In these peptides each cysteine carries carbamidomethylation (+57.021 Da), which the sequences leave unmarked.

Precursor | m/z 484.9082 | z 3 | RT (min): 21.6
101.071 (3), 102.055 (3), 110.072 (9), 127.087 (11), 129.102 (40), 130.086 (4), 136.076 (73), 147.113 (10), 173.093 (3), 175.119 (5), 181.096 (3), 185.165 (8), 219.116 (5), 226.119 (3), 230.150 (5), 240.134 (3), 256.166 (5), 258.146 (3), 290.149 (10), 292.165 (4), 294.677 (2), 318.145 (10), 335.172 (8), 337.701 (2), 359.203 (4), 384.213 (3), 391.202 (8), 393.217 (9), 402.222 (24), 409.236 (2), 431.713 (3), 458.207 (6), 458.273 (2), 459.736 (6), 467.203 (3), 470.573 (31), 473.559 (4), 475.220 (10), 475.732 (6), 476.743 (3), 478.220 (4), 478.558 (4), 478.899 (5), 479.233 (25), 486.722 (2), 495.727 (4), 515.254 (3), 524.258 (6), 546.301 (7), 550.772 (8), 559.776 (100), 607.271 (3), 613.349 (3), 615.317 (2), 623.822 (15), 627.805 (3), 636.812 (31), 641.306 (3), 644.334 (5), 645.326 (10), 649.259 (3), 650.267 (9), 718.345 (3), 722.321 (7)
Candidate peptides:
- (carb)-YKAEDEKQRDK, secure, 99%
Monoisotopic mass: 1451.7005 Da
Intensity explained: 60%
Backbone bonds with an ion: 8 of 10
Organism: Homo sapiens
Precursor neutral mass: 1451.703 Da
Order not shown by the fragments: Q8-D10
Identified fragments:
y1	147.113
y4	546.301
y5^2	337.701
y6^2	402.222
y7^2	459.736
y8^2	524.258
y9^2	559.776
y10^2	623.822
b2	335.172
y1-H2O	129.102
y1-NH3	130.086
y6-H2O^2	393.217
y8-H2O^2	515.254
y9-H2O^2	550.772
b2-NH3	318.145
parent-H2O^3	478.899
parent-NH3^3	479.233
EK-CO internal	230.150
EK-H2O internal	240.134
EK internal	258.146
immonium Q	101.071
immonium E	102.055
immonium Y	136.076

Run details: The sample material stems from Homo sapiens. Recorded for this sample: material: glioblastoma cell line cells. Tandem mass spectra were obtained by HCD.